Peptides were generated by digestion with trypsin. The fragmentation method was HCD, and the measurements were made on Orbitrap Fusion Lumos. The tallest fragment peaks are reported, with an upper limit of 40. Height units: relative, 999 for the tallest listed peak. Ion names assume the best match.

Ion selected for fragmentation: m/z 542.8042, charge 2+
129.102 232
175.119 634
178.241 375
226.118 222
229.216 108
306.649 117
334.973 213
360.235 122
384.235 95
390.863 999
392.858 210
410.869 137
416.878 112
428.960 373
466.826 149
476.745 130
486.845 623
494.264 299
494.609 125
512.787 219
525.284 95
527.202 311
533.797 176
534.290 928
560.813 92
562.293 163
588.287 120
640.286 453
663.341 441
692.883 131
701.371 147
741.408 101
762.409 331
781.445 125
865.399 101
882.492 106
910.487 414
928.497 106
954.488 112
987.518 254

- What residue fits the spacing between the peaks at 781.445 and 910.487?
  With a residue mass of 129.043, glutamate (E) matches the gap of 129.042.

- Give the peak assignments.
  175.12	y1+
588.29	y4+
701.37	y5+
384.24	b3+
781.45	b6+
910.49	b7+
954.49	y7-NH3+
882.49	a7+
533.80	p-H2O++
534.29	p-NH3++

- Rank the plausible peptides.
  INRIFHER
Certainty: confident
Further peaks fit a co-eluting peptide: M[+15.9949]HNQIPQVTSDGKR, charge 3, m/z 542.94; its peaks: y3+ 360.24, b4+ 527.20, y5+ 562.29, b5+ 640.29, y6+ 663.34, y7+ 762.41, b7+ 865.40, y9+ 987.52